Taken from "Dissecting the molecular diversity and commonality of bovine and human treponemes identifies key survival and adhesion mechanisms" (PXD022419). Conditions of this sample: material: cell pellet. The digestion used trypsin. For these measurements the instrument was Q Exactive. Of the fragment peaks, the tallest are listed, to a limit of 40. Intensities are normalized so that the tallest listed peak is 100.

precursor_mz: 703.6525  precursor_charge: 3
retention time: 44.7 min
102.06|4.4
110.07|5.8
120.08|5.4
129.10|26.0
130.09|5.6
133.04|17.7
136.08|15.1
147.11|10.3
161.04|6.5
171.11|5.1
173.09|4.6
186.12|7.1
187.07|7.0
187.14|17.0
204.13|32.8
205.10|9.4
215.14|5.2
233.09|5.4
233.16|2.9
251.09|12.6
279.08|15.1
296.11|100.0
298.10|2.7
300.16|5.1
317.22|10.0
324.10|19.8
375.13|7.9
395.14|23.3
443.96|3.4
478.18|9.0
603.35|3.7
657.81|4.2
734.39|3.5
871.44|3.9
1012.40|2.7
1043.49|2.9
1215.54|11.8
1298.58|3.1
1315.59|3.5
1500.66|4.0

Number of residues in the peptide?
20 residues.

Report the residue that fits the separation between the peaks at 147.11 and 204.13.
It works out to 57.02, which fits glycine (G) (residue mass 57.02).

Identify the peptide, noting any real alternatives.
C[+57.0215]YATIGEVGN[+0.9840]GDHMNTALGK
Posterior probability: 95%

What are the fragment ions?
147.11	y1
204.13	y2
317.22	y3
603.35	y6
734.39	y7
871.44	y8
1043.49	y10
1215.54	y12
657.81	y13 2+
1500.66	y15
324.10	b2
395.14	b3
129.10	y1-H2O
130.09	y1-NH3
186.12	y2-H2O
478.18	b4-H2O
133.04	a1
296.11	a2
171.11	internal IG
173.09	internal AT
187.07	internal GE
187.14	internal TI-CO
215.14	internal TI
300.16	internal IGE
102.06	imm E
110.07	imm H
136.08	imm Y

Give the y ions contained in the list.
y1, y2, y3, y6, y7, y8, y10, y12, y13 and y15.

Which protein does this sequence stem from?
Large ribosomal subunit protein uL2 (rplB, A0A0B7GXP4, Treponema phagedenis), residues 188 to 207.

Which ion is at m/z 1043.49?
m/z 1043.49, ion y10, the last 10 residues (GDHMNTALGK), charge 1+.